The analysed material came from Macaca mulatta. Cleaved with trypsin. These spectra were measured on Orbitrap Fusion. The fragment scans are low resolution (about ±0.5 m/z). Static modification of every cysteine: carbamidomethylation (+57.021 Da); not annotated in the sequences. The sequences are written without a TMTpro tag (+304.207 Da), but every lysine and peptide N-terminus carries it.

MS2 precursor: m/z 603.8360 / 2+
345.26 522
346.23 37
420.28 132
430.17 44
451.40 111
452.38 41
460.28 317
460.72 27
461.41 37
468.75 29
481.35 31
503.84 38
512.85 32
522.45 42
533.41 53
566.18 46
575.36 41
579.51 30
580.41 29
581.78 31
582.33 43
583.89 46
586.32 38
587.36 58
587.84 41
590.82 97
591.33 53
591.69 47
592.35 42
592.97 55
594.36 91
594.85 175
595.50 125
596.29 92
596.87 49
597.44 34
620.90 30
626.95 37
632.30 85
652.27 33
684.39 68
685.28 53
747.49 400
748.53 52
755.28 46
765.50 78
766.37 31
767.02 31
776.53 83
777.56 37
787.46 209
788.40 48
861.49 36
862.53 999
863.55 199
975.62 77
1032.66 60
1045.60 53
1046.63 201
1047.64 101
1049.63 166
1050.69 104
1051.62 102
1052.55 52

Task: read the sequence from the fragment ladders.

A precursor at m/z 603.8360 with charge 2+ means a neutral mass of 1205.657 Da.

The y ions, taken from the C-terminus, build up from water plus a proton (19.018):
y 345.26: +326.24 = tentatively Y + Y
y 460.28: +115.02 = D
y 575.36: +115.08 = D
y 787.46: +212.10 = possibly D + P, or L/I + V (order not shown)
From the last y ion up to MH+: 419.20 = D with the terminal +304.21

The b series goes from the N-terminus, and its starting value is a proton (1.007):
b1 420.28: +419.27 = D with the terminal +304.21
b2 533.41: +113.13 = L/I
b3 632.30: +98.89 = V
b4 747.49: +115.19 = D
b5 862.53: +115.04 = D
b6 975.62: +113.09 = L/I
b7 1032.66: +57.04 = G
How far from the last b ion to MH+ minus water? 155.99 = R

The matched peptide reads DLVDDIGR and has a calculated mass of 1205.658 Da. Telling L from I takes more than these masses.

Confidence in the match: very strong
Marked peaks: y3 at 345.26, b1 at 420.28, y4 at 460.28, b2 at 533.41, y5 at 575.36, precursor-H2O++ at 594.85, b3 at 632.30, b4 at 747.49, b4 iso1 at 748.53, y7 at 787.46, y7 iso1 at 788.40, b5 at 862.53, b5 iso1 at 863.55, b6 at 975.62, b7 at 1032.66